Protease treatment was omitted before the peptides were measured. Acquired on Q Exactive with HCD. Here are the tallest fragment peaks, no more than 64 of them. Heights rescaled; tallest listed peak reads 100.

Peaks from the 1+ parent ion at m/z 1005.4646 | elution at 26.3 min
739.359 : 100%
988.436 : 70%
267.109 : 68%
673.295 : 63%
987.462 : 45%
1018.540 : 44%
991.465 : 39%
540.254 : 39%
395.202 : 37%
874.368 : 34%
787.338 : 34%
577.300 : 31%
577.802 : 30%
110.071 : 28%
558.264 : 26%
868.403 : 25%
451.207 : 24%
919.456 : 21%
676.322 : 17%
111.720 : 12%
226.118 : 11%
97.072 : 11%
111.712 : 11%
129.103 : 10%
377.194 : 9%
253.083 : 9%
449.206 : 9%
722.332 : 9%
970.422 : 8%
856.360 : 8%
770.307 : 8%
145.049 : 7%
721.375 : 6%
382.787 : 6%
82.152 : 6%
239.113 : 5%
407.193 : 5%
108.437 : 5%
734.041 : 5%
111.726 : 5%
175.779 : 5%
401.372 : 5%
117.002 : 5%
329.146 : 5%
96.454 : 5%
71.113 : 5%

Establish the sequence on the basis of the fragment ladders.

Since the precursor at m/z 1005.4646 has charge 1+, its neutral mass is 1004.457 Da.

The b series goes from the N-terminus, and its starting value is a proton (1.007):
b2 267.109: +266.102 = a gap that fits E + H (order open)
b3 395.202: +128.093 = K
b4 558.264: +163.062 = Y
b5 673.295: +115.031 = D
b6 787.338: +114.043 = N
b7 874.368: +87.030 = S
MH+ less water exceeds the last b ion by 113.09, corresponding to L/I

The steps fix <266.102>KYDNSL, where a mass stands for residues that they leave open. I and L are not distinguished.

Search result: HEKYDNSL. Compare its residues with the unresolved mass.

266.102: HE, 266.102 by calculation
Whole peptide: calculated 1004.456 Da, measured 1004.457.

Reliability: 0.99
Identified fragments: 110.071 immonium H | 239.113 a2 | 267.109 b2 | 395.202 b3 | 407.193 int. KYD | 540.254 b4-H2O | 558.264 b4 | 673.295 b5 | 722.332 y6-NH3 | 739.359 y6 | 770.307 b6-NH3 | 787.338 b6 | 856.360 b7-H2O | 868.403 y7 | 874.368 b7 | 987.462 precursor-H2O | 988.436 precursor-NH3